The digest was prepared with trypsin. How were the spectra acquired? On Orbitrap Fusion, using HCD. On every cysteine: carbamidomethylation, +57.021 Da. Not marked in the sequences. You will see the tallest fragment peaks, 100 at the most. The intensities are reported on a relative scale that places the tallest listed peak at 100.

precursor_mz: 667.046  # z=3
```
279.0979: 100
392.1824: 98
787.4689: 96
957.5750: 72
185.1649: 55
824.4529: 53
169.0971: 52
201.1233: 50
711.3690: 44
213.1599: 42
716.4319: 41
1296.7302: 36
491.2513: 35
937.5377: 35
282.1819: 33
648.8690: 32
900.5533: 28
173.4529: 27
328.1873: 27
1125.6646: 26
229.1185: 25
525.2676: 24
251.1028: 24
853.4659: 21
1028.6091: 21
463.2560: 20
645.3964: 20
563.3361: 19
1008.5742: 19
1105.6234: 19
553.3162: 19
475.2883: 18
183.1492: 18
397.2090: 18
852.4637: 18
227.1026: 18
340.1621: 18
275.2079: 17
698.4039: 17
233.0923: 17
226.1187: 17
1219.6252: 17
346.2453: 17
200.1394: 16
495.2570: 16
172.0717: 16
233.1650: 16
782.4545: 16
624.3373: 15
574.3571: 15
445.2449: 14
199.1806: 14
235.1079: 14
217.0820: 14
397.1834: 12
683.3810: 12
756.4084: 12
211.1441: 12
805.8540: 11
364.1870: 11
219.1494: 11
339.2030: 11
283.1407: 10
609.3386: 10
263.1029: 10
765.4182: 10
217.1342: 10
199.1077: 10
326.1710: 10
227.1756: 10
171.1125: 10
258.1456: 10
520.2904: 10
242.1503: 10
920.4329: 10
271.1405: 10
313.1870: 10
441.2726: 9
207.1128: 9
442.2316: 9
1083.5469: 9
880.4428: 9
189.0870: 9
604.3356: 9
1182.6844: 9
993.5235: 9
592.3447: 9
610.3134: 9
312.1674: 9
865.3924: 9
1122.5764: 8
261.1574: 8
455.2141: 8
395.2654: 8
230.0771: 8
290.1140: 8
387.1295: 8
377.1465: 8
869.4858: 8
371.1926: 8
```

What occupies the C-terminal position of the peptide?
It is lysine (K).

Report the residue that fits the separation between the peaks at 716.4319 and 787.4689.
Delta = 71.0370; match: alanine (A) (residue mass 71.0371).

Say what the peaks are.
b2: 279.10
b3: 392.18
y8: 787.47
y10: 957.58
y7: 716.43
y15: 1296.73
b4: 491.25
y15²⁺: 648.87
y9: 900.55
internal DLV: 328.19
y12: 1125.66
a2: 251.10
y11: 1028.61
a4: 463.26
y6: 645.40
y12²⁺: 563.34
y4: 475.29
y2: 275.21
y16²⁺: 698.40
internal GPA: 226.12
y3: 346.25
internal GGG: 172.07
y5: 574.36
a3: 364.19
internal PAGL: 339.20
internal GGPA: 283.14
internal AGL: 242.15
internal VGGG: 271.14
internal AGLA: 313.19
internal DLVI: 441.27
b5: 604.34
y13: 1182.68
internal AAVE: 371.19

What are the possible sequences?
YDLVIVGGGPAGLAAAVEAKK
Certainty: very high
Next best: none
Looks chimeric with: DLPAILSVGASYK/2 at m/z 667.37, with b2 229.12, b3 326.17, b4 397.21, y5 525.27, y6 624.34, y7 711.37, y8 824.45, b10 937.54, y10 1008.57, y11 1105.62